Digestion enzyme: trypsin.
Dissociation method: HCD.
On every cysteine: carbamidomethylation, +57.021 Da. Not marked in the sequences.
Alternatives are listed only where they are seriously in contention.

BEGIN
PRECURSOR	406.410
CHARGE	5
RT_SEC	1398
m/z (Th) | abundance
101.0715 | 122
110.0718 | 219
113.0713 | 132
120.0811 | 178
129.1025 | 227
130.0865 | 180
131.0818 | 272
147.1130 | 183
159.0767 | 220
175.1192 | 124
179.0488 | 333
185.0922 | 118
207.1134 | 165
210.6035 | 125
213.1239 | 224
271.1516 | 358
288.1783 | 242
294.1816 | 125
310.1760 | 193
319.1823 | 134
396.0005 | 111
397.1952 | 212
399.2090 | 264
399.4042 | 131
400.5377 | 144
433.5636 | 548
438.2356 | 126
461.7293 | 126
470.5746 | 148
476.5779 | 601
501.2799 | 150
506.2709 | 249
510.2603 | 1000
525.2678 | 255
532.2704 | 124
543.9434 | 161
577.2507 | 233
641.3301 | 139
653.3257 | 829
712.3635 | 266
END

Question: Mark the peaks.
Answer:
175.1192	y1 +R
501.2799	y4 +PQT
506.2709	y8^2
433.5636	y10^3 +MR
476.5779	y11^3 +E
510.2603	y12^3 +T
543.9434	y13^3 +T
271.1516	b2 +RN
399.2090	b3 +Q
641.3301	y10-NH3^2
101.0715	imm. Q

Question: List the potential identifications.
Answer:
#1 RNQTTEMRPERQPQTR (prob. 0.99)

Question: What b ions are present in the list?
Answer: b2 and b3.